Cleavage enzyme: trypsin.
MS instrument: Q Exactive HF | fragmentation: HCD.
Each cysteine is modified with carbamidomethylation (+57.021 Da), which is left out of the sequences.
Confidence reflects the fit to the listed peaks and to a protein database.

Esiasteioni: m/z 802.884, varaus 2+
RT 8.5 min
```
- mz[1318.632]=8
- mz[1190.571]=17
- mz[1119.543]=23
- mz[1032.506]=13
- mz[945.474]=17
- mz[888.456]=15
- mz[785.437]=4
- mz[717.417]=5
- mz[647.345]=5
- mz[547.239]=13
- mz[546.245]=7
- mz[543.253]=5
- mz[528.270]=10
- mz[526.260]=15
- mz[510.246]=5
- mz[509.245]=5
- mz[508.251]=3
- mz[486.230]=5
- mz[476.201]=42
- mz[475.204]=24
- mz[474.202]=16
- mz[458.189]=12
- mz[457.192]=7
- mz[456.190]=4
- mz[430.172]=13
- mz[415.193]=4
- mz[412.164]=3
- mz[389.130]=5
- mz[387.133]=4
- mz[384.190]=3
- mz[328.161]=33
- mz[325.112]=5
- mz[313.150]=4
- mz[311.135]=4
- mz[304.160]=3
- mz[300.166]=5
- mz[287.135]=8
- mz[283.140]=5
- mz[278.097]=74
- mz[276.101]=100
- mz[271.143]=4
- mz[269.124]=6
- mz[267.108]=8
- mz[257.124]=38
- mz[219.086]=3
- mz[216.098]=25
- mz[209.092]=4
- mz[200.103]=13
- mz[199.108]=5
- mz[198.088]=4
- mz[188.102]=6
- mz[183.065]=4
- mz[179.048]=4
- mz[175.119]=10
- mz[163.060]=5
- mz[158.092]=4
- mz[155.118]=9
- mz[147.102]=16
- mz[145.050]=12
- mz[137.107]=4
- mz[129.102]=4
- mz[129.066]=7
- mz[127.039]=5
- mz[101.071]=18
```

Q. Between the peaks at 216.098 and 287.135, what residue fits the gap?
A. A gap of 71.037 fits alanine (A), residue mass 71.037.

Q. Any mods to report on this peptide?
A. The answer is no.

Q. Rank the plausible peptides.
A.
* NTAQASSGPGSGSGSLAR (almost certain)

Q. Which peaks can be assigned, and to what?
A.
175.12 y1
647.35 y7
888.46 y10
945.47 y11
1032.51 y12
1119.54 y13
1190.57 y14
1318.63 y15
216.10 b2
287.14 b3
415.19 b4
486.23 b5
158.09 y1-NH3
198.09 b2-H2O
269.12 b3-H2O
188.10 a2
101.07 Imm-Q

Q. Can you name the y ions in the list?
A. y1, y7, y10, y11, y12, y13, y14 and y15.

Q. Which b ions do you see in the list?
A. b2, b3, b4 and b5.

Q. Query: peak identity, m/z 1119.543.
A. For m/z 1119.543, the assignment is y13: the last 13 residues (SSGPGSGSGSLAR), charge 1+.